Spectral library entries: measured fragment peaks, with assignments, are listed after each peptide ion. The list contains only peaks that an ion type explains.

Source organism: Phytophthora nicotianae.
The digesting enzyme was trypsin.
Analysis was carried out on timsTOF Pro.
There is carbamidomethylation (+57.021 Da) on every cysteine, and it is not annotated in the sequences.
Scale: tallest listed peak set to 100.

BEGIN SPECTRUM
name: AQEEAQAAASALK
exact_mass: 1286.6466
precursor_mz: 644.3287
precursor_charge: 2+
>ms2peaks
[418.267]=7 (y4)|[489.305]=7 (y5)|[511.218]=5 (b5-H2O)|[529.230]=4 (b5)|[560.335]=7 (y6)
[631.384]=7 (y7)|[728.319]=5 (b7)|[742.407]=7 (y8-NH3)|[759.429]=21 (y8)|[799.359]=12 (b8)
[830.470]=18 (y9)|[941.522]=6 (y10-H2O)|[957.427]=4 (b10)|[959.534]=23 (y10)|[1088.567]=66 (y11)
[1287.652]=100 (p)
END SPECTRUM
Posterior probability: 99%